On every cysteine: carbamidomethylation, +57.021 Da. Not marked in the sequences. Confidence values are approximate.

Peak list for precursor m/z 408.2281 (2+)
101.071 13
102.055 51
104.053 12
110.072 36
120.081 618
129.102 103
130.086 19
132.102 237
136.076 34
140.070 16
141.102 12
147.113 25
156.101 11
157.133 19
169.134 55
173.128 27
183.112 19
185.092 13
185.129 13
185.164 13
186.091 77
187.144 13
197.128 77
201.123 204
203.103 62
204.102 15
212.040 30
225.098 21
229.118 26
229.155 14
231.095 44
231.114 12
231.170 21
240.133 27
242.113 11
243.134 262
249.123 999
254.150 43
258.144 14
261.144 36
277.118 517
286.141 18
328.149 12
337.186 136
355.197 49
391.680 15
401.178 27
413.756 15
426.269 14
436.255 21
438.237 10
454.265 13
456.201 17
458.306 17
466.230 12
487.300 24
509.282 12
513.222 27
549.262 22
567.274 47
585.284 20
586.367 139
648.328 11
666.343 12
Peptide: TEPVGTVL, 0.50
Precursor neutral mass: 814.442 Da
Ion assignments:
mz,ion
102.055,immonium E
132.102,y1
203.103,a2
231.095,b2
231.170,y2
328.149,b3
466.230,b5-H2O
567.274,b6-H2O
585.284,b6
666.343,b7-H2O

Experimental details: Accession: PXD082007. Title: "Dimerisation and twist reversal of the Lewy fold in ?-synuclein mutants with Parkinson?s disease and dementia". Species of origin: Homo sapiens. Recorded for this sample: material: brain; extract: sarkosyl-insoluble fraction; method: label-free LC-MS/MS, Q Exactive Plus. The proteins underwent trypsin digestion. Fragmentation: HCD.